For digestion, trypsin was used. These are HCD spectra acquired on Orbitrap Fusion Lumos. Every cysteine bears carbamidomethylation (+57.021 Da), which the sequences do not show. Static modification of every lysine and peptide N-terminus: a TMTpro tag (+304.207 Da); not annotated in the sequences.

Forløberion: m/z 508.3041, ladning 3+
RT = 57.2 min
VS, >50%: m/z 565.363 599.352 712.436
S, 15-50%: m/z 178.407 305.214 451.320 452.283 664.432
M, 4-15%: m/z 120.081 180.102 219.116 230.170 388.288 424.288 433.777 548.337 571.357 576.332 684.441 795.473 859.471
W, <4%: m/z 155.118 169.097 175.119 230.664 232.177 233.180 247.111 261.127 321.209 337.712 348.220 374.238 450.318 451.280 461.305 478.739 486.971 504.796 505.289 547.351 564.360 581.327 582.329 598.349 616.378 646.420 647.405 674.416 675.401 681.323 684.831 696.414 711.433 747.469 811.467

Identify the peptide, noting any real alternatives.
FFLM(ox)VNK
Match confidence: high
Also possible: none

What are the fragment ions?
451.320 (y1), 565.363 (y2), 664.432 (y3), 811.467 (y4), 452.283 (b1), 599.352 (b2), 712.436 (b3), 859.471 (b4), 547.351 (y2-H2O), 548.337 (y2-NH3), 646.420 (y3-H2O), 647.405 (y3-NH3), 747.469 (y4-CH4SO), 795.473 (b4-CH4SO), 424.288 (a1), 571.357 (a2), 684.441 (a3), 486.971 (prec-CH4SO³⁺), 219.116 (internal M(ox)V-CO), 247.111 (internal M(ox)V), 261.127 (internal LM(ox)), 120.081 (immonium F), 305.214 (cleaved tag)

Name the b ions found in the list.
b1, b2, b3 and b4.

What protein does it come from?
AP-4 complex subunit sigma-1 (AP4S1, Q9Y587), residues 4 to 10.

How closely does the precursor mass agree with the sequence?
Since the calculated m/z is 508.3031, the error works out to +2.0 ppm.